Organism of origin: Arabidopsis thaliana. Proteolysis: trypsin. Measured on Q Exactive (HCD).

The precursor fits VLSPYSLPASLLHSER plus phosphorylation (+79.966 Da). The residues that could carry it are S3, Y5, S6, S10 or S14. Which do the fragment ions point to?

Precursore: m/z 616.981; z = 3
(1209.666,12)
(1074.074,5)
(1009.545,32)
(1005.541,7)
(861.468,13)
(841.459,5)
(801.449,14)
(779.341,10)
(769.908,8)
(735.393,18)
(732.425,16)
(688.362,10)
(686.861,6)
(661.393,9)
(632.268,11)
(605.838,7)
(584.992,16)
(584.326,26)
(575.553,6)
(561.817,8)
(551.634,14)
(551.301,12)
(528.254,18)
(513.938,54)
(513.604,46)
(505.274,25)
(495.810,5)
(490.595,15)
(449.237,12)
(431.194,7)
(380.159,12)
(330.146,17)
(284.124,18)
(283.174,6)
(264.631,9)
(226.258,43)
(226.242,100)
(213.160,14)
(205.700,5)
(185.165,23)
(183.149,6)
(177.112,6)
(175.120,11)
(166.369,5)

The site of modification is S3; the peptide is VLS(ph)PYSLPASLLHSER. The ions b3 at 380.159, y12 2+ at 686.861 and y13 2+ at 735.393 fit S3 and not Y5. Judged by b3 at 380.159, y13 2+ at 735.393 and y11 at 1209.666, the fit is to S3 and not to S6. It is S3, and not S10, that fits y9 2+ at 505.274, y13 2+ at 735.393 and y9 at 1009.545.

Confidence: 0.99
Peak labels: 175.120 [y1] | 185.165 [a2] | 213.160 [b2] | 264.631 [y4 2+] | 380.159 [b3] | 490.595 [y13 3+] | 505.274 [y9 2+] | 528.254 [y4] | 561.817 [y10 2+] | 584.326 [parent-H3PO4 3+] | 686.861 [y12 2+] | 735.393 [y13 2+] | 769.908 [y14-H3PO4 2+] | 841.459 [y7] | 1009.545 [y9] | 1209.666 [y11]